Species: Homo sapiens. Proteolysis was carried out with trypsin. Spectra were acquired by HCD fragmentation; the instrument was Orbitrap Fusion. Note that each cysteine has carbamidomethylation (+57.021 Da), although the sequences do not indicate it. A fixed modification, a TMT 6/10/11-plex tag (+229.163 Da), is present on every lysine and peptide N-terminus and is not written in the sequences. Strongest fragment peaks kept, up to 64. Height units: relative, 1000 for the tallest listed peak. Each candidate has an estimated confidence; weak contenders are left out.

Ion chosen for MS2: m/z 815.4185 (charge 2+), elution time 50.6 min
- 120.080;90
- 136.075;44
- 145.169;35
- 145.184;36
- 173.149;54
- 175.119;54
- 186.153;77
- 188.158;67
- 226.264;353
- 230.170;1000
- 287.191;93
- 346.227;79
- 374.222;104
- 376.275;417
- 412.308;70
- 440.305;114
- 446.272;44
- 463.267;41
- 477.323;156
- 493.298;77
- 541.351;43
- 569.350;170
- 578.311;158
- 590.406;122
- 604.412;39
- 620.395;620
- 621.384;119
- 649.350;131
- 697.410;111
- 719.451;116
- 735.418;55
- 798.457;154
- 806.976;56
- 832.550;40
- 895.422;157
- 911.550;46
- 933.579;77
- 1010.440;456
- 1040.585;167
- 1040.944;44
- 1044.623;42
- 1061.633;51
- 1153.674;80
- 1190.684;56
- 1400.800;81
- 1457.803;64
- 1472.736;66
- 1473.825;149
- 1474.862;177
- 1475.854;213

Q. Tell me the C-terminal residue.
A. Lysine, K.

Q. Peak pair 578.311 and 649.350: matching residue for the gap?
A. The step is 71.039; alanine (A) has residue mass 71.037 and matches it.

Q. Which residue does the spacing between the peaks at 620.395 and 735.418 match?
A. gap=115.023; residue=aspartate (D); residue mass=115.027

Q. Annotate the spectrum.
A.
* 376.275 = y1
* 620.395 = y3
* 735.418 = y4
* 287.191 = b1
* 374.222 = b2
* 578.311 = b4
* 649.350 = b5
* 895.422 = b7
* 1010.440 = b8
* 346.227 = a2
* 493.298 = a3
* 120.080 = immonium F
* 230.170 = cleaved tag

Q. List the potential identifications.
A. GSFGAMDDPFK
How sure: 99%

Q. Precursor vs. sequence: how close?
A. -3.1 ppm, based on a calculated m/z of 815.4210.